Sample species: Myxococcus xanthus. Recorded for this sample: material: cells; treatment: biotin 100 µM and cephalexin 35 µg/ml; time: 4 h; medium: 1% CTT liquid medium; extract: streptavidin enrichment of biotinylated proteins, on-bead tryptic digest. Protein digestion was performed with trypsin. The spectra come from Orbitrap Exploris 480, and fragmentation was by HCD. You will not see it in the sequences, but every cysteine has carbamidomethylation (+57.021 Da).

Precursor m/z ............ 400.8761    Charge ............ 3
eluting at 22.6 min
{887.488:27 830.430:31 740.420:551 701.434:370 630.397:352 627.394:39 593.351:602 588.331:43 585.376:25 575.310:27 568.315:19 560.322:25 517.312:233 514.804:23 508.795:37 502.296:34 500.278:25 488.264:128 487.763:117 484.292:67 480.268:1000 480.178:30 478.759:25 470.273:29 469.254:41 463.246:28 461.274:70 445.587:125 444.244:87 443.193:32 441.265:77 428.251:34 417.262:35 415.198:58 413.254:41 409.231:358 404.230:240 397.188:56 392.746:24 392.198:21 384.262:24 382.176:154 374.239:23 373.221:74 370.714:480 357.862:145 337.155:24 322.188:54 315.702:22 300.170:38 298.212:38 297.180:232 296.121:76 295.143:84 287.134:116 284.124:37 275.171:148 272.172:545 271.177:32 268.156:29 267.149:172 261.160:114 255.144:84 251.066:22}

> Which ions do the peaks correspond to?
272.172: y2; 409.231: y3; 480.268: y4; 593.351: y5; 297.180: y5²⁺; 740.420: y6; 370.714: y6²⁺; 887.488: y7; 444.244: y7²⁺; 487.763: y8²⁺; 357.862: y9³⁺; 255.144: y2-NH3; 463.246: y4-NH3; 478.759: y8-H2O²⁺; 296.121: b3-H2O; 443.193: b4-H2O; 261.160: internal FL; 267.149: internal FF-CO; 295.143: internal FF; 322.188: internal LAH; 382.176: internal SFF; 469.254: internal FLAH; 488.264: y8²⁺ M+1

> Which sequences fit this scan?
EPSFFLAHPR
Probability correct: 99%
Not ruled out: none found